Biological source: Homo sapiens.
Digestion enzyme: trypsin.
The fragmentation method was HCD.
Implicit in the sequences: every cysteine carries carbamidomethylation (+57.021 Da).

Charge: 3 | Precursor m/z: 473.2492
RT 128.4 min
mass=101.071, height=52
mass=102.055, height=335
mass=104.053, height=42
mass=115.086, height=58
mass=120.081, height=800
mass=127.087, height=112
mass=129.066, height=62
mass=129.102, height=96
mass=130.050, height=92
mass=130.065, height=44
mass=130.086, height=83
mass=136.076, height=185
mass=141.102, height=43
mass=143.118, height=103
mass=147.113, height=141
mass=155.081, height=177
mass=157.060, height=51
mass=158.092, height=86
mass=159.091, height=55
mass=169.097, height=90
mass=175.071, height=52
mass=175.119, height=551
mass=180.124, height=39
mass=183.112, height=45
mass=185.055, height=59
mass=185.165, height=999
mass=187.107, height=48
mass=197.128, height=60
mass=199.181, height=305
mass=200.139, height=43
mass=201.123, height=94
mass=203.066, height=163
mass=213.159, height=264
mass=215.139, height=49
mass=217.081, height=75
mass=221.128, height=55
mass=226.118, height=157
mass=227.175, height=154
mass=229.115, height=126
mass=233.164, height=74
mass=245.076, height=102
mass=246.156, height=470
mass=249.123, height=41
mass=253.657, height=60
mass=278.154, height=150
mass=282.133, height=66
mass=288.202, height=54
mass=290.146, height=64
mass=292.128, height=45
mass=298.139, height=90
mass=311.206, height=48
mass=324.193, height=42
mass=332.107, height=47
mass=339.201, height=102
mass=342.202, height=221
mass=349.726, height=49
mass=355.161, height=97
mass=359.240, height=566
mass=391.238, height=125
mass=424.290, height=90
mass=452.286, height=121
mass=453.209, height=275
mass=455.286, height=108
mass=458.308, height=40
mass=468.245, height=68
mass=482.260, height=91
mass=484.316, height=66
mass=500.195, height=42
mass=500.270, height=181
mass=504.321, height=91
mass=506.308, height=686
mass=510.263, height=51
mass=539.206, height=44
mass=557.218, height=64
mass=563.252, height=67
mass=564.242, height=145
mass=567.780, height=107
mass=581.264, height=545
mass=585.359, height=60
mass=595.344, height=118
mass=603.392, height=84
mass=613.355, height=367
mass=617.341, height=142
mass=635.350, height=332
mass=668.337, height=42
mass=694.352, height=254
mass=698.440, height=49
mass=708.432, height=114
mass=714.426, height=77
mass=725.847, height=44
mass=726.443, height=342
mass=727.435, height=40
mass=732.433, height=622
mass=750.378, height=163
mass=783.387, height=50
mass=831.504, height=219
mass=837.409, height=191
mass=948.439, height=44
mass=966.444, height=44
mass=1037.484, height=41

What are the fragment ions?
y1+ +R = 175.119; y2+ +A = 246.156; y3+ +L = 359.240; y3++ = 180.124; y4+ +F = 506.308; y4++ = 253.657; y5+ +E = 635.350; y6+ +D = 750.378; y7+ +S = 837.409; y8+ +E = 966.444; y9+ +A = 1037.484; y10++ +P = 567.780; b2+ +IL = 227.175; b5+ +GPA = 452.286; b8+ +ESD = 783.387; y1-NH3+ = 158.092; y5-H2O+ = 617.341; y8-H2O+ = 948.439; a2+ = 199.181; a5+ = 424.290; internal-GPA = 226.118; internal-PAE = 298.139; internal-ESD = 332.107; internal-LGPA = 339.201; internal-GPAE = 355.161; internal-PAESD = 500.195; imm(E) = 102.055; imm(F) = 120.081

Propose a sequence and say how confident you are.
ILGPAESDEFLAR
How sure: 0.99

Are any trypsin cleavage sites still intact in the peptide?
None present.